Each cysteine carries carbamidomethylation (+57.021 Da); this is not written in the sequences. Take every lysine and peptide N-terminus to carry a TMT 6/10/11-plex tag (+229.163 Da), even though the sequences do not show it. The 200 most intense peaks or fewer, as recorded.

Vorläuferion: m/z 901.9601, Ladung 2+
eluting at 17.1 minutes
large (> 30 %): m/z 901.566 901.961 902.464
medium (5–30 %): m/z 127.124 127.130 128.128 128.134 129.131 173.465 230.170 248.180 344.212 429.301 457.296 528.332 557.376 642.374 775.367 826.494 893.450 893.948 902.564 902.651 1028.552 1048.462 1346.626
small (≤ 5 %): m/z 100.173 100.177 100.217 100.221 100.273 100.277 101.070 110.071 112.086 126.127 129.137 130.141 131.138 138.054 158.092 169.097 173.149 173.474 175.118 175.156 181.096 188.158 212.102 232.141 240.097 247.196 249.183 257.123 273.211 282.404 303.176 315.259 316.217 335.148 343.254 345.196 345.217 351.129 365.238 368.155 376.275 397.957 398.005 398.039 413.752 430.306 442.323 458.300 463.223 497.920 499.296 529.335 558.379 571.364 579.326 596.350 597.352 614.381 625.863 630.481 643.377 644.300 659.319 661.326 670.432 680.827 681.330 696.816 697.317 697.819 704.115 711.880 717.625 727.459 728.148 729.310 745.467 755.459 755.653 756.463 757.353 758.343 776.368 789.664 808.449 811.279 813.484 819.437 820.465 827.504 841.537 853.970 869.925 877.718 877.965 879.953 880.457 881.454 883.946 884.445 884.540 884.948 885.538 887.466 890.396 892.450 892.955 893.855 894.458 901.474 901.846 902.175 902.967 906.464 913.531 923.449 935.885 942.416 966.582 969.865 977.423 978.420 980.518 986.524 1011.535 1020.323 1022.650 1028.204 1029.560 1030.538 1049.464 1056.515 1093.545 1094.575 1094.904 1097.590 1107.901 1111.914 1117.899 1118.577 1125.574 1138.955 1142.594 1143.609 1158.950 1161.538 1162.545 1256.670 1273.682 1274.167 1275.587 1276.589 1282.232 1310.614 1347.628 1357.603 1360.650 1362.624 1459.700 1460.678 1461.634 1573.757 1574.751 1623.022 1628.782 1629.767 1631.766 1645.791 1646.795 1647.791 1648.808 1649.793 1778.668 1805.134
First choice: NIANLASDNPTGSGSR
Assignment confidence: 99%
Mods: only the fixed ones
Molecular formula: C70[13C]4H124N23[15N]O28
Theoretical neutral mass: 1801.9121 Da
Error: -3.6 ppm
Species: Chaetomium thermophilum
Ions assigned: imm(R-NH3) at 112.086, reporter ion at 126.127, reporter ion at 127.124, reporter ion at 127.130, reporter ion at 128.128, reporter ion at 128.134, reporter ion at 129.131, reporter ion at 129.137, reporter ion at 130.141, reporter ion at 131.138, y1-NH3 at 158.092, y1 at 175.118, internal NP at 212.102, tag ion at 230.170, a1 at 316.217, b1 at 344.212, b1 13C at 345.217, a2 at 429.301, a2 13C at 430.306, b2 at 457.296, b2 13C at 458.300, y5 at 463.223, b3 at 528.332, b3 13C at 529.335, a4 at 614.381, b4 at 642.374, b4 13C at 643.377, y7-NH3 at 644.300, y7 at 661.326, a5 at 727.459, b5 at 755.459, b5 13C at 756.463, y8-H2O at 757.353, y8-NH3 at 758.343, y8 at 775.367, y8 13C at 776.368, b6 at 826.494, b6 13C at 827.504, y9 at 890.396, precursor-H2O^2+ at 892.955, precursor-NH3^2+ at 893.450, precursor-NH3^2+ 13C at 893.948, precursor^2+ at 901.961, precursor^2+ 13C at 902.464, precursor^2+ 13C2 at 902.967, b7 at 913.531, y10 at 977.423, y10 13C at 978.420, b8-NH3 at 1011.535, b8 at 1028.552, b8 13C at 1029.560, y11 at 1048.462, y11 13C at 1049.464, b9-NH3 at 1125.574, b9 at 1142.594, y12 at 1161.538, y12 13C at 1162.545, y13 at 1275.587, y13 13C at 1276.589, y14 at 1346.626, y14 13C at 1347.628, y15 at 1459.700

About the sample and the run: Organism: Thermochaetoides thermophila. The sample: strain: CGMCC 3.17990; material: mycelium; medium: CCM medium; time: 3 days growth; temperature: 30, 50 and 55 °C mixed in one TMT set; fraction: 7. Digestion: trypsin. Setup: Q Exactive Plus, HCD.